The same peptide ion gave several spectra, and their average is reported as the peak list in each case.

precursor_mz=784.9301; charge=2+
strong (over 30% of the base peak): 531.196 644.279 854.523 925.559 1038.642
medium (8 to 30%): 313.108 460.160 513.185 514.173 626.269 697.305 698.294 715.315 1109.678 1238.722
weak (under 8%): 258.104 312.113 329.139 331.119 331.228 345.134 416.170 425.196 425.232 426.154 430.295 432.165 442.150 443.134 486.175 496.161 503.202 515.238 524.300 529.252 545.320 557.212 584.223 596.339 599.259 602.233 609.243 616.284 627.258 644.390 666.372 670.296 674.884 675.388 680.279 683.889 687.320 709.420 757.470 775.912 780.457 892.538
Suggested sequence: DSQEALAPLVDVALK (firm, 99%)
Modifications: none
Molecular formula: C69H117N17O24
Calculated mass: 1567.8457 Da
Bonds covered: 11 of 14
Protein: Phosphoglucomutase, cytoplasmic 2 (P93805)
Residues whose order the peaks leave open: D1-S2, A13-K15
Marked peaks: internal QE at 258.104, b3-H2O at 313.108, internal QEA at 329.139, b3 at 331.119, y3 at 331.228, internal SQE at 345.134, internal SQEA at 416.170, internal PLVD at 425.232, y4 at 430.295, a4 at 432.165, b4-H2O at 442.150, b4-NH3 at 443.134, b4 at 460.160, a5 at 503.202, b5-H2O at 513.185, b5-NH3 at 514.173, internal PLVDV at 524.300, b5 at 531.196, y5 at 545.320, a6 at 616.284, b6-H2O at 626.269, b6-NH3 at 627.258, b6 at 644.279, y6 at 644.390, y13-H2O²⁺ at 674.884, y13-H2O²⁺ 13C at 675.388, y13²⁺ at 683.889, a7 at 687.320, b7-H2O at 697.305, b7-NH3 at 698.294, b7 at 715.315, y7 at 757.470, precursor-H2O²⁺ at 775.912, y8 at 854.523, y9 at 925.559, y10 at 1038.642, y11 at 1109.678, y12 at 1238.722

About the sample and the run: The origin of the sample is Zea mays. Fragmentation was done with CID.